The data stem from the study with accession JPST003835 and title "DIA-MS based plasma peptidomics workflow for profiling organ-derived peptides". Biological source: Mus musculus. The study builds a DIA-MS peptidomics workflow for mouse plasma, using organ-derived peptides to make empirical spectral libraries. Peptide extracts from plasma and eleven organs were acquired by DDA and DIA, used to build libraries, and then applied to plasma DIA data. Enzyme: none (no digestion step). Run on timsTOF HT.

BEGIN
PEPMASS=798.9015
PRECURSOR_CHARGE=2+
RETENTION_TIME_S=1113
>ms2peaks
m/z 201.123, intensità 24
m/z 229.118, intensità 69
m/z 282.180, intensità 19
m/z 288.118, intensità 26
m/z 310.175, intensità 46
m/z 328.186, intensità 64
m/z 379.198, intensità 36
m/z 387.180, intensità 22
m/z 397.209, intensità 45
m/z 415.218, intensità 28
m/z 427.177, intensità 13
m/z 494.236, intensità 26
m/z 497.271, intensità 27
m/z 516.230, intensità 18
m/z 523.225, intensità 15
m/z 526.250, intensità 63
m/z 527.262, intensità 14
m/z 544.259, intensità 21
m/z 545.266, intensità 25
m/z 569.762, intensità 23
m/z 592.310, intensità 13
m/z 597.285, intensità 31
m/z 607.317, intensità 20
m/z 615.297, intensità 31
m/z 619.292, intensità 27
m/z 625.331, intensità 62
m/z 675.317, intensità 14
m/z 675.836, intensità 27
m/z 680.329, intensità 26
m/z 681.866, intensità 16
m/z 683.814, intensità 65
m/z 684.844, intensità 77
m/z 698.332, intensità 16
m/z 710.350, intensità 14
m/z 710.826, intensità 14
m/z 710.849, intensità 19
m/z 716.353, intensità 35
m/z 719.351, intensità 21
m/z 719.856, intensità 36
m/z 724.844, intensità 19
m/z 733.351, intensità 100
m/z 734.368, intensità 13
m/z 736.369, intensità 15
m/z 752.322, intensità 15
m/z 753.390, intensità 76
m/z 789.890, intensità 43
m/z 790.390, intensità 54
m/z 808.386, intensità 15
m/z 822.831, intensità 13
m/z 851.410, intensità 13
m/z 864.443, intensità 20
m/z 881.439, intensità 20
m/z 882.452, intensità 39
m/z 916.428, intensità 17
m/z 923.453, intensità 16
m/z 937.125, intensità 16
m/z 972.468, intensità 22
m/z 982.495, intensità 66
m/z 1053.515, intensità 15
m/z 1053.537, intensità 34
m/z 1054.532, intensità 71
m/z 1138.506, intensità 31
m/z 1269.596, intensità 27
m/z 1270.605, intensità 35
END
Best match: EVVSEATQQQHEVL
Confidence in the match: 99%
Modified residues: none | Formula: C67H109N19O26 | Monoisotopic mass: 1595.7791 Da | Bond coverage: 13 of 13 | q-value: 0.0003 | Taxon: Mus musculus
Marked peaks: 201.123 is a2+, 229.118 is b2+, 288.118 is internal SEA, 310.175 is b3-H2O+, 328.186 is b3+, 397.209 is b4-H2O+, 415.218 is b4+, 494.236 is internal QHEV, 497.271 is y4+, 523.225 is internal QQHE, 526.250 is b5-H2O+, 527.262 is y9++, 544.259 is b5+, 597.285 is b6-H2O+, 607.317 is y5-H2O+, 615.297 is b6+, 619.292 is b11++, 625.331 is y5+, 675.836 is y12-H2O++, 683.814 is b12++, 684.844 is y12++, 698.332 is b7-H2O+, 716.353 is b7+, 724.844 is b13-NH3++, 733.351 is b13++, 734.368 is y13++, 736.369 is y6-NH3+, 753.390 is y6+, 789.890 is prec-H2O++, 790.390 is prec-NH3++, 881.439 is y7+, 972.468 is b9+, 982.495 is y8+, 1053.537 is y9+, 1269.596 is y11+, 1270.605 is y11+ iso1